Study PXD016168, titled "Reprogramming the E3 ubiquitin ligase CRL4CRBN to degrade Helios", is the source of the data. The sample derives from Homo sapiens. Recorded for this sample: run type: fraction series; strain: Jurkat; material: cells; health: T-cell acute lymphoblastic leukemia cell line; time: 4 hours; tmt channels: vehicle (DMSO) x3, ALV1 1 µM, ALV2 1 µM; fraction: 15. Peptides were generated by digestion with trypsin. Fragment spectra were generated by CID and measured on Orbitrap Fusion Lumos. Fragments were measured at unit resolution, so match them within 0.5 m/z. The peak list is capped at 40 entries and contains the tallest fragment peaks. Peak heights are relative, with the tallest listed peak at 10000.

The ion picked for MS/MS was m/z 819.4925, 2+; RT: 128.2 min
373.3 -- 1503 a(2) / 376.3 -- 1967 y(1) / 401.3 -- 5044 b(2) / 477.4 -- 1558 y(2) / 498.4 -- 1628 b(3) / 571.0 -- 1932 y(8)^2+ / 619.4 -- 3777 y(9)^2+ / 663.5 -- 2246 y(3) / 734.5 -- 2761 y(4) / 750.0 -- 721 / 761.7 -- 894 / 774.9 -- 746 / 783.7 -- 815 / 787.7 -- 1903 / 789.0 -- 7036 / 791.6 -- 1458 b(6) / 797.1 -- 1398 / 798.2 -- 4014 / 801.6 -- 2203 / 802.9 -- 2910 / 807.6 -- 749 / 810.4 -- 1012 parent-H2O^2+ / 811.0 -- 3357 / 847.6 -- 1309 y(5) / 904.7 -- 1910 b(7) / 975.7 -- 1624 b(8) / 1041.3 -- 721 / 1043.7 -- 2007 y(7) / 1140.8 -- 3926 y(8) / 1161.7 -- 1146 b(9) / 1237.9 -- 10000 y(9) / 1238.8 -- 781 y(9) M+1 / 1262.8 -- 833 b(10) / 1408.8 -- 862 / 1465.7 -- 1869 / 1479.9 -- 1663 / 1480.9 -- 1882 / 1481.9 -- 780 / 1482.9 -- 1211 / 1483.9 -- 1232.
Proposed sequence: (+229.16)-GNPPPVIAWTK(+229.16)
Certainty: confident, 99%
PTMs: a TMT 6/10/11-plex tag on the N-terminus and a TMT 6/10/11-plex tag on K11 | Molecular formula: C72[13C]8H126N16[15N]2O18 | Calculated monoisotopic mass: 1636.9707 Da | Mass error: -0.1 ppm | Share of listed intensity explained: 57% | Bonds covered: 8 of 10 | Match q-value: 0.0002 | Taxon: Homo sapiens | Observed mass: 1636.970 Da | Order not shown by the fragments: G1-N2, P5-V6